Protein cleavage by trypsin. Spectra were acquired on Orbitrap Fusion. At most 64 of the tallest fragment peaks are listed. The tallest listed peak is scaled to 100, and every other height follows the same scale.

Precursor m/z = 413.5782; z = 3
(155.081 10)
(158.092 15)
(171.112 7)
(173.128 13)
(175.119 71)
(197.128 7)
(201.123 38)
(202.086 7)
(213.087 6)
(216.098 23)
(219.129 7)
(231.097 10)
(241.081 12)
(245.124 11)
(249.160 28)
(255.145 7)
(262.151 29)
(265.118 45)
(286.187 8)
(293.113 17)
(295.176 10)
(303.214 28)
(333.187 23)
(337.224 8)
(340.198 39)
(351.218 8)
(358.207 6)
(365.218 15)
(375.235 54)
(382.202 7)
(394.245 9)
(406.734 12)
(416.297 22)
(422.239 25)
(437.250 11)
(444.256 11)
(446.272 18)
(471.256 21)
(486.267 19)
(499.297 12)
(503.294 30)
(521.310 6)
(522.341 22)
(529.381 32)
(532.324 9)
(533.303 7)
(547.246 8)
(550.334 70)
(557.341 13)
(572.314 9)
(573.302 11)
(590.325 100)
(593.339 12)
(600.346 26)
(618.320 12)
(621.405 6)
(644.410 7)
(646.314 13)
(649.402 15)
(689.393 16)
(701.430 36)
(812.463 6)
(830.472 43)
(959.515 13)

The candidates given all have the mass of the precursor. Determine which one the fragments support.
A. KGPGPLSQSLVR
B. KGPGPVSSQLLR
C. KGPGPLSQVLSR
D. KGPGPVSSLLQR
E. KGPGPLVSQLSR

Answer: E

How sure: very strong, 99%
Ions assigned:
155.081,internal GP
158.092,y1-NH3
173.128,internal LS-CO
175.119,y1
201.123,internal LS
216.098,internal SQ
219.129,b5²⁺
245.124,y2-NH3
262.151,y2
340.198,b4
358.207,y3-NH3
365.218,internal PGPL
375.235,y3
437.250,b5
486.267,y4-NH3
503.294,y4
522.341,a6
532.324,b6-H2O
533.303,b6-NH3
550.334,b6
572.314,y5-H2O
573.302,y5-NH3
590.325,y5
621.405,a7
649.402,b7
689.393,y6
Further peaks fit a co-eluting peptide: IYEEGDLIKR, charge 3, m/z 412.56; its peaks: y2 303.214, y3 416.297, y4 529.381, y5 644.410, y6 701.430, y7 830.472, y8 959.515